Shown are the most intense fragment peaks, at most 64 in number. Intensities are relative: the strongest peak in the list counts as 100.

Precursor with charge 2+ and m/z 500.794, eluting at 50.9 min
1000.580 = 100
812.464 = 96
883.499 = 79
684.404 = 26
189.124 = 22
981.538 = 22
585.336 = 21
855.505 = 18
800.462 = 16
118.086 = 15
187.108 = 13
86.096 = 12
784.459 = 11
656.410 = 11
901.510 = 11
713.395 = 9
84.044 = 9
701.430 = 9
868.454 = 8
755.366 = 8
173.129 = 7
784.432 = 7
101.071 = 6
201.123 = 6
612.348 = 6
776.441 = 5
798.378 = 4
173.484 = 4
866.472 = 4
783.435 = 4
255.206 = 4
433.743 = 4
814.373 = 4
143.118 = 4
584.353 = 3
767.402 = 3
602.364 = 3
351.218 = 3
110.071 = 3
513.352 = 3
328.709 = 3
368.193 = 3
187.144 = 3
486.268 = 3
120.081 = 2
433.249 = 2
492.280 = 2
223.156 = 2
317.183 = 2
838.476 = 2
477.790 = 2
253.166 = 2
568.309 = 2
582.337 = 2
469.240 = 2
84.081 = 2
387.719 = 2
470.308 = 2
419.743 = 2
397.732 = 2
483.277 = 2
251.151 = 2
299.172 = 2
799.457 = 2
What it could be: {"VTLRDVQAV": "high, 99%"}
Chemical formula: C43H77N13O14
Matched intensity: 74%
Bonds covered: 7 of 8
Protein's organism: Homo sapiens
Neutral mass: 999.573 Da
Assigned peaks:
1000.580 = 100 [parent]
812.464 = 96 [b7]
883.499 = 79 [b8]
684.404 = 26 [b6]
189.124 = 22 [y2]
981.538 = 22 [none]
585.336 = 21 [b5]
855.505 = 18 [a8]
800.462 = 16 [y7]
118.086 = 15 [y1]
187.108 = 13 [none]
86.096 = 12 [immonium L/I]
784.459 = 11 [none]
656.410 = 11 [a6]
901.510 = 11 [y8]
713.395 = 9 [none]
84.044 = 9 [immonium Q-17]
701.430 = 9 [none]
868.454 = 8 [none]
755.366 = 8 [none]
173.129 = 7 [a2]
784.432 = 7 [none]
101.071 = 6 [immonium Q]
201.123 = 6 [b2]
612.348 = 6 [none]
776.441 = 5 [none]
798.378 = 4 [none]
173.484 = 4 [none]
866.472 = 4 [b8-17]
783.435 = 4 [y7-17]
255.206 = 4 [none]
433.743 = 4 [b8-17(2+)]
814.373 = 4 [none]
143.118 = 4 [none]
584.353 = 3 [none]
767.402 = 3 [none]
602.364 = 3 [none]
351.218 = 3 [none]
110.071 = 3 [none]
513.352 = 3 [none]
328.709 = 3 [none]
368.193 = 3 [none]
187.144 = 3 [none]
486.268 = 3 [internal TLRD]
120.081 = 2 [none]
433.249 = 2 [b8-18(2+)]
492.280 = 2 [parent-17(2+)]
223.156 = 2 [none]
317.183 = 2 [y3]
838.476 = 2 [none]
477.790 = 2 [none]
253.166 = 2 [none]
568.309 = 2 [b5-17]
582.337 = 2 [none]
469.240 = 2 [none]
84.081 = 2 [none]
387.719 = 2 [none]
470.308 = 2 [b4]
419.743 = 2 [none]
397.732 = 2 [b7-18(2+)]
483.277 = 2 [none]
251.151 = 2 [none]
299.172 = 2 [y3-18]
799.457 = 2 [none]

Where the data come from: The biological source of the sample is Homo sapiens. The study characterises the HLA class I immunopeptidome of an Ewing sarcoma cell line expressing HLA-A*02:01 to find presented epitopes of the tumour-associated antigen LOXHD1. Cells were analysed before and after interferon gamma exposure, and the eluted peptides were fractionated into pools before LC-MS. Experimental condition: run type: fraction series; strain: SK-N-MC expressing HLA-A*02:01; material: cells; health: Ewing sarcoma; treatment: untreated; extract: HLA class I peptides (bb7.2 immunoprecipitation); fraction: 6. No enzymatic digestion preceded the measurement of these peptides. Spectra from Orbitrap Fusion.